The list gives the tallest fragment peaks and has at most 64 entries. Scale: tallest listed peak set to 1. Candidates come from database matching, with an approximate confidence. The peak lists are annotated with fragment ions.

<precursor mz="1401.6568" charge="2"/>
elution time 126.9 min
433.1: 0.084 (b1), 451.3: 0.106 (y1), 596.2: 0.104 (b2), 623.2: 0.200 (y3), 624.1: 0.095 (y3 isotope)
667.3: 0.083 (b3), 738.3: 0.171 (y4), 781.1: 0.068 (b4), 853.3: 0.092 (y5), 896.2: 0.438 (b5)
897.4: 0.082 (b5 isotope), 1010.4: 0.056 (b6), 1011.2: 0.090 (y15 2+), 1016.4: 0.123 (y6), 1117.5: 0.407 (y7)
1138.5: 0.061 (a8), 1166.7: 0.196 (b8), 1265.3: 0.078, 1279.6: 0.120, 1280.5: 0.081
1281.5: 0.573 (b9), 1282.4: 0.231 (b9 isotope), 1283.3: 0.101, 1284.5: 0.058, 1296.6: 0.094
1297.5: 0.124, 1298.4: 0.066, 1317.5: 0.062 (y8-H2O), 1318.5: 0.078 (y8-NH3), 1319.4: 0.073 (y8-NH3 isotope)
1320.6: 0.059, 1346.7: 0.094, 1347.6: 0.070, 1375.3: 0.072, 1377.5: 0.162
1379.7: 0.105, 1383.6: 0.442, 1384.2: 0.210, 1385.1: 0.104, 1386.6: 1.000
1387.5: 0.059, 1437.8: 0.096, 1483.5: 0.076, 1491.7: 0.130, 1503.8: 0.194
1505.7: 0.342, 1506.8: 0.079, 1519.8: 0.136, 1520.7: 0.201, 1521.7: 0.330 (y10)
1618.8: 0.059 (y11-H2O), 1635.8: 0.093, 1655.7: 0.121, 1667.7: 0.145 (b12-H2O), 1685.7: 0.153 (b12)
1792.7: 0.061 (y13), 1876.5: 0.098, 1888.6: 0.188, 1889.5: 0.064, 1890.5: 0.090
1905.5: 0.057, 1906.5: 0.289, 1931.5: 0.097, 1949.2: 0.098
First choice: (tmtpro)-QYANDNGVDGEW(diox)TYDDATK(tmtpro)
Match confidence: 90%
PTMs: a TMTpro tag on the N-terminus, dioxidation on W12 and a TMTpro tag on K19 | Chemical formula: C108[13C]14H178N26[15N]4O45 | Monoisotopic mass: 2801.2913 Da | Error: +2.7 ppm | Share of listed intensity explained: 43% | Bond coverage: 14 of 18 | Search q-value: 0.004 | Stretches of unproven order: G7-V8, G10-W12, A17-T18

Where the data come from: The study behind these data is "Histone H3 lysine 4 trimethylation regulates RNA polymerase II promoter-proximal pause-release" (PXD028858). The sample is from Mus musculus. Sample details: strain: E14 embryonic stem cells, DPY30-mAID; material: cells; extract: immunoprecipitate; mixed conditions: vehicle (DMSO) 0 h and auxin 8 h; anti-RNA polymerase II and IgG control pull-downs. The digesting enzyme was trypsin. The instrument was Orbitrap Fusion Lumos, and the fragmentation method was CID. Fragment m/z values are accurate only to about 0.5.